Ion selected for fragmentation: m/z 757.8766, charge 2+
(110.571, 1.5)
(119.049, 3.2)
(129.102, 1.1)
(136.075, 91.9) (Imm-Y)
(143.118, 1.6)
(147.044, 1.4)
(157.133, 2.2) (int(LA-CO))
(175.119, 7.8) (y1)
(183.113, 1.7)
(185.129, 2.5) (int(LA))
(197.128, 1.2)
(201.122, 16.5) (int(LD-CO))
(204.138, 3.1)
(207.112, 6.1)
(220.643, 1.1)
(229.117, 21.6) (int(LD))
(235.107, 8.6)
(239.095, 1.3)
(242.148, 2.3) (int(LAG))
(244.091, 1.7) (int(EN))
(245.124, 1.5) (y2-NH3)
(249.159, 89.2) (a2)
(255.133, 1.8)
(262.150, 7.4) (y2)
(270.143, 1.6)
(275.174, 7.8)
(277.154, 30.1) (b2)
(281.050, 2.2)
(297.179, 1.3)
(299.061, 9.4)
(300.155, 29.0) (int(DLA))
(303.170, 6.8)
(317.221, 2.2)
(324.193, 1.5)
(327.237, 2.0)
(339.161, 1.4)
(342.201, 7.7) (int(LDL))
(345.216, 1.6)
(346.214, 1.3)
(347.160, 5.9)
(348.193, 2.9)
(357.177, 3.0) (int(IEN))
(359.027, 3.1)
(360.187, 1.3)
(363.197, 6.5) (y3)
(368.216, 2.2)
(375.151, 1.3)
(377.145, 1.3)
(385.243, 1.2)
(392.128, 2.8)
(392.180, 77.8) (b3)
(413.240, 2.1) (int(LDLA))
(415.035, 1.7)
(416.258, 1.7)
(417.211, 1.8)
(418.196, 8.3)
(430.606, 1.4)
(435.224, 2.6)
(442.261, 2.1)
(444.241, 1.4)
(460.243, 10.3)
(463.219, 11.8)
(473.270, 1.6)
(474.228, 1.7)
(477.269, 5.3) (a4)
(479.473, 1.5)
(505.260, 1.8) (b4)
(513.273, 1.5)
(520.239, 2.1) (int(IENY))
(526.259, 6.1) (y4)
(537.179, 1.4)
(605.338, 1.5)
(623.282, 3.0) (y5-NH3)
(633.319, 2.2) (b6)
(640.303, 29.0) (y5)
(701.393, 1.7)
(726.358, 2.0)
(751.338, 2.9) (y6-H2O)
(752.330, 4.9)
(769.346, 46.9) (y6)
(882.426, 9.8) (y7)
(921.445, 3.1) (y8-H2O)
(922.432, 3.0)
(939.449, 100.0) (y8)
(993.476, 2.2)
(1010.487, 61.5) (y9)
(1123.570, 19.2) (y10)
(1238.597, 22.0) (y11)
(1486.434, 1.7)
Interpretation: YLDLAGIENYTSR (confidence 99%)
Molecular formula: C67H103N17O23
Calculated monoisotopic mass: 1513.7413 Da
Error: -1.7 ppm
Matched intensity: 81%
Bond coverage: 11 of 12
Source protein: Protein naked cuticle homolog 2 (NKD2, Q969F2)
Taxon: Homo sapiens
Order taken from the database: Y1-L2

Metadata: The sample is from Homo sapiens. Fragmentation method: HCD.